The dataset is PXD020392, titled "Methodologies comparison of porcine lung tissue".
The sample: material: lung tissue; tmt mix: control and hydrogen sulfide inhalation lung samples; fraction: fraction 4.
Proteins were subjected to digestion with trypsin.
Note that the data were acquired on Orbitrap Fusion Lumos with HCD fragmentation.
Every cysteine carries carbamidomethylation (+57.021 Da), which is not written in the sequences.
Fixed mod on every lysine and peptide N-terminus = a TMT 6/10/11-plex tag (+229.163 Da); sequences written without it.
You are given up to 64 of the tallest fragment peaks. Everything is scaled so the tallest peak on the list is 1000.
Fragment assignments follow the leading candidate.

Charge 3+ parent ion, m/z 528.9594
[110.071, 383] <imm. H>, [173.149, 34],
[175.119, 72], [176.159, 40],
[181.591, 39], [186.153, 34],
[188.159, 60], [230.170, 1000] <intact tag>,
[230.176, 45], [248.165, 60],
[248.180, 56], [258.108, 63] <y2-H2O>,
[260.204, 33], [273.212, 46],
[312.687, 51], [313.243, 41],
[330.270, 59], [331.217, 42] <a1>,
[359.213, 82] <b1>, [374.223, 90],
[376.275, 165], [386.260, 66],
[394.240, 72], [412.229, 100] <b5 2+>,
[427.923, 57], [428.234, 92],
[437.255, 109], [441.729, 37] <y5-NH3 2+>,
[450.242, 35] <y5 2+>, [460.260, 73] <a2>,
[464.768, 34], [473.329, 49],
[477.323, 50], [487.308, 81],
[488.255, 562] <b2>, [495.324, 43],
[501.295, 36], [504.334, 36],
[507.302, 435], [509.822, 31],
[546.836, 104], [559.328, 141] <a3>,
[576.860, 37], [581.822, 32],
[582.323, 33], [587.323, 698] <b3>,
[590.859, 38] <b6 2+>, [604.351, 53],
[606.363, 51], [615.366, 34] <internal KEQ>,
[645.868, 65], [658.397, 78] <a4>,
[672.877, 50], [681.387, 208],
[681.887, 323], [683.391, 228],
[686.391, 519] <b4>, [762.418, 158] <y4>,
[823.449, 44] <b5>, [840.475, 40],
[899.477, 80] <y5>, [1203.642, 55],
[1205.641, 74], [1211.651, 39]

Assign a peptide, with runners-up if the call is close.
{"EEVVHKEQE": "99%"}

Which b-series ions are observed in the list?
b1, b2, b3, b4, b5 and b6.

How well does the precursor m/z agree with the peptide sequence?
The m/z should be 528.9593 in theory, so the error is +0.2 ppm.

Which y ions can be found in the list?
y4 and y5.

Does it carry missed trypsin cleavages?
No cut occurred after K6, so the count is 1.